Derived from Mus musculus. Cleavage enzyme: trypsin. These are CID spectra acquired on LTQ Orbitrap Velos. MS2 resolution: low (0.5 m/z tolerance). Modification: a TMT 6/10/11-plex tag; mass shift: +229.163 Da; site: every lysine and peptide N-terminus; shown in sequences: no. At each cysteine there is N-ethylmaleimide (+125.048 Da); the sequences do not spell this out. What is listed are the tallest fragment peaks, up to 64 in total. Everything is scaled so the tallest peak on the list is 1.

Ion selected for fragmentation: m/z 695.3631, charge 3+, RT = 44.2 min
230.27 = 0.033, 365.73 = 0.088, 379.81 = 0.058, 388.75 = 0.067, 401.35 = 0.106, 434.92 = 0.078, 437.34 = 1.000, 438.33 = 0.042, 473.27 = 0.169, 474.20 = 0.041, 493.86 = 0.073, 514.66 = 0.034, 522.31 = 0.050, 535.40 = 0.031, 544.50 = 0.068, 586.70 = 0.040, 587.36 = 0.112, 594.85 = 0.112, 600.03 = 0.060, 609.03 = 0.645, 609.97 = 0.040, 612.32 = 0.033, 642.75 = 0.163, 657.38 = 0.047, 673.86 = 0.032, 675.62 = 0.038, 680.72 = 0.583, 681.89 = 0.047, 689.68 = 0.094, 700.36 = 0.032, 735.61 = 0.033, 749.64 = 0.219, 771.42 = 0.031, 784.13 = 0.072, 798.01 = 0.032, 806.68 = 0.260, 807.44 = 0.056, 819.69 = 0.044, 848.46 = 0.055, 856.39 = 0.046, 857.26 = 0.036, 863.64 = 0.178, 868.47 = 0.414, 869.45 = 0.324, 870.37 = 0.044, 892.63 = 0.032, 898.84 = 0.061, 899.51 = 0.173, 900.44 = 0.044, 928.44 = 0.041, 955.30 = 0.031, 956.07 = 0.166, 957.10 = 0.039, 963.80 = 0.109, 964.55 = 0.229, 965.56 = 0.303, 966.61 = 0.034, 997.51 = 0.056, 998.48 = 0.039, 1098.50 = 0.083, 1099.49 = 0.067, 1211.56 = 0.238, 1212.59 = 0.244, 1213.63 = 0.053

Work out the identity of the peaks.
587.36 y(4)
700.36 y(5)
771.42 y(6)
868.47 y(7)
434.92 y(7)²⁺
997.51 y(8)
1098.50 y(9)
1211.56 y(10)
806.68 y(13)²⁺
892.63 y(15)²⁺
473.27 b(3)
379.81 b(5)²⁺
437.34 b(6)²⁺
493.86 b(7)²⁺
544.50 b(8)²⁺
609.03 b(9)²⁺
657.38 b(10)²⁺
749.64 b(12)²⁺
863.64 b(13)²⁺
898.84 b(14)²⁺
612.32 b(4)-NH3
856.39 b(6)-NH3
689.68 parent-H2O³⁺
474.20 b(3) iso1
998.48 y(8) iso1
1099.49 y(9) iso1

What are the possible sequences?
AGDREDITEPAICALR
Confidence in the match: confident, 99%
Next best: none in contention